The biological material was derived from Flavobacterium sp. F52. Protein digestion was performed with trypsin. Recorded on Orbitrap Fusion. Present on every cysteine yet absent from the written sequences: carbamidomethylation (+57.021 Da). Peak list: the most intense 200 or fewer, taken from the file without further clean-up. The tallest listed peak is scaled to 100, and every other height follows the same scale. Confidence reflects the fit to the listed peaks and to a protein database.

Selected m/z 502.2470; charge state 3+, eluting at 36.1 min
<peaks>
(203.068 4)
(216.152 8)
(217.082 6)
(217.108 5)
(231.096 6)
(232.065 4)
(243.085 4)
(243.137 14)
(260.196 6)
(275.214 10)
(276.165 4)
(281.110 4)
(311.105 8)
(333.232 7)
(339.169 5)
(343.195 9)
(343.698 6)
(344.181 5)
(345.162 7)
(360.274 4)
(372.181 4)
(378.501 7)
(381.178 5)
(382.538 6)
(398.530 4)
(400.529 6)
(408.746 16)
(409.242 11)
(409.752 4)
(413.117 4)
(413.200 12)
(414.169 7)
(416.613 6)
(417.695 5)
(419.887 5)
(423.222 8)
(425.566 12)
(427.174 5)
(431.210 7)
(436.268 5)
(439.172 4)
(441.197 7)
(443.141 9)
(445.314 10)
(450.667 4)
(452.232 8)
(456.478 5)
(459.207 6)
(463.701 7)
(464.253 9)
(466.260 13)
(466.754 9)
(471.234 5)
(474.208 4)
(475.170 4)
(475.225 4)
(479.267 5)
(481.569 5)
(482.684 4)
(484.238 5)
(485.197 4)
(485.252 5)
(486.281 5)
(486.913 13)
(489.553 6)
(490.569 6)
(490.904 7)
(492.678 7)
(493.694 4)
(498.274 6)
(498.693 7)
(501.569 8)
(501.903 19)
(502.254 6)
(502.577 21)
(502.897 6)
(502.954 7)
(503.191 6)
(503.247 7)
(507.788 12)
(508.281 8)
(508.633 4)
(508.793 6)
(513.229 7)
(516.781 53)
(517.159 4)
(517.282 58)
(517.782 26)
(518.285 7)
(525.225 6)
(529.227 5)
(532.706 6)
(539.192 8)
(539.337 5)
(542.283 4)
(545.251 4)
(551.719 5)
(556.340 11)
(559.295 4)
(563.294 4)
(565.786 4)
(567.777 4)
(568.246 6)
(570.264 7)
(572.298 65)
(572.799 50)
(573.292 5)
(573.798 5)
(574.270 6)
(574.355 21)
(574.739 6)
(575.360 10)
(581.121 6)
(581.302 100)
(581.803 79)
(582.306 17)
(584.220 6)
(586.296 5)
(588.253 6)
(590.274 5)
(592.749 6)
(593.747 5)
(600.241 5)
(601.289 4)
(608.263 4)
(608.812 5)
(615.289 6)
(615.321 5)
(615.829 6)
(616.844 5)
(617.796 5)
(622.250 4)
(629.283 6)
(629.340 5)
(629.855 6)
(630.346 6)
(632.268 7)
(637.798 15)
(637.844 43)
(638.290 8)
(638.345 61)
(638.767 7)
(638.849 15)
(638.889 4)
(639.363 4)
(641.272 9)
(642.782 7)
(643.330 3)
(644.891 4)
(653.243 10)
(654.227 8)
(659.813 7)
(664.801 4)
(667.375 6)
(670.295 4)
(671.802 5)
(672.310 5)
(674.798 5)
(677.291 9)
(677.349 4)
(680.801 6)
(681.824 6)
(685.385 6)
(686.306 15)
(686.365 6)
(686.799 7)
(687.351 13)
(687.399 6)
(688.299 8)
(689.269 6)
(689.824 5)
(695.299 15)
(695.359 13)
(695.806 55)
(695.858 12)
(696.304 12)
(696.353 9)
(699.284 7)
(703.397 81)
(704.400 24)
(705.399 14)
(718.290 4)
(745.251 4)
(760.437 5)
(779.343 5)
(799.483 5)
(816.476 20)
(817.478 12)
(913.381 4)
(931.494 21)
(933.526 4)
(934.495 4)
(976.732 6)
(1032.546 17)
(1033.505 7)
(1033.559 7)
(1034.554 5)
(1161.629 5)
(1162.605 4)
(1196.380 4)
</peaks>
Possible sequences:
1) DDIETDIEELGKK: 0.99
Modified residues: none
Formula: C63H105N15O27
Matched intensity: 47%
Source protein: Diaminopimelate decarboxylase (lysA, A0ABY0LP54)
Position in protein: 249-261
Observed mass: 1503.719 Da
Stretches of unproven order: L10-K13
Identified fragments: [(445.314, "y4"), (574.355, "y5"), (703.397, "y6"), (816.476, "y7"), (408.746, "y7++"), (931.494, "y8"), (466.260, "y8++"), (1032.546, "y9"), (516.781, "y9++"), (581.302, "y10++"), (637.844, "y11++"), (425.566, "y11+++"), (695.359, "y12++"), (689.269, "b6"), (556.340, "y5-H2O"), (685.385, "y6-H2O"), (686.365, "y6-NH3"), (343.195, "y6-H2O++"), (572.298, "y10-H2O++"), (629.340, "y11-NH3++"), (913.381, "b8-H2O"), (203.068, "a2"), (502.254, "precursor+++"), (344.181, "IET internal"), (459.207, "DIET internal"), (343.698, "y6-H2O++ M+1"), (517.282, "y9++ M+1"), (517.782, "y9++ M+2"), (518.285, "y9++ M+3"), (572.799, "y10-H2O++ M+1"), (575.360, "y5 M+1"), (581.803, "y10++ M+1"), (582.306, "y10++ M+2"), (638.345, "y11++ M+1"), (638.849, "y11++ M+2"), (695.858, "y12++ M+1"), (696.353, "y12++ M+2"), (704.400, "y6 M+1"), (705.399, "y6 M+2"), (817.478, "y7 M+1")]